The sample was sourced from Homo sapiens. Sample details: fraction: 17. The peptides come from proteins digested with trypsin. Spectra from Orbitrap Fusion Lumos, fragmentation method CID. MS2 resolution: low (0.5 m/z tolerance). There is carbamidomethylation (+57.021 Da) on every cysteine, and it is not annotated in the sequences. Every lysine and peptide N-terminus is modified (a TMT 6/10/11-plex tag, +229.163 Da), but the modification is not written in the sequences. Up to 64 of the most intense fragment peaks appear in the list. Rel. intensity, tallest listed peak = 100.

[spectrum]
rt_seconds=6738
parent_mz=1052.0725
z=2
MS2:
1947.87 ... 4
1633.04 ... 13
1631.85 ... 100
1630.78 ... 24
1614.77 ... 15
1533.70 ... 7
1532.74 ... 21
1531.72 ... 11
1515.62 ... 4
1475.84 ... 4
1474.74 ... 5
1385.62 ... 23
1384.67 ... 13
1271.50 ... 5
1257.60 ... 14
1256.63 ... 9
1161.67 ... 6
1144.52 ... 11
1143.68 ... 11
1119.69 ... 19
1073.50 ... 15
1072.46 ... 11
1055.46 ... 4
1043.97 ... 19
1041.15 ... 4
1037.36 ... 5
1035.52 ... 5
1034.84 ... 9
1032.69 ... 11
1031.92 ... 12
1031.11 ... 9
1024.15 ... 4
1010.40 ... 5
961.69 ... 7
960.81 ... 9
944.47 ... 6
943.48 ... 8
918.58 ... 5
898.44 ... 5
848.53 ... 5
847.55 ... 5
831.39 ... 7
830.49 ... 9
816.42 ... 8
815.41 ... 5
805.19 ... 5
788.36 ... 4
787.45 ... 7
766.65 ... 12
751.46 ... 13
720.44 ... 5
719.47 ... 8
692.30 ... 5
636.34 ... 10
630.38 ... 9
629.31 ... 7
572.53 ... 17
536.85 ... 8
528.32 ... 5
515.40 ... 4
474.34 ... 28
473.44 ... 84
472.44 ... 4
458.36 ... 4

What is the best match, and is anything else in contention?
1. NNGNWQEALQFVPK [99%]

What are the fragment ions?
y2 at 473.44; y2 iso1 at 474.34; b12 at 1630.78; y3 at 572.53; b10 at 1384.67; b11 at 1531.72; y8-NH3 or b8 at 1143.68; b7 at 1072.46; b9 at 1256.63; y5-NH3 at 830.49; y6 at 960.81; b6 at 943.48; y4 at 719.47; b4 at 629.31; a5 at 787.45; y6 iso1 at 961.69; b6 iso1 at 944.47; b5 at 815.41; y10 at 1474.74; y5 at 847.55; b7-NH3 at 1055.46; y10 iso1 at 1475.84; b2 at 458.36; b3 at 515.40

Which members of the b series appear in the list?
b2, b3, b4, b5, b6, b7, b9, b10, b11 and b12.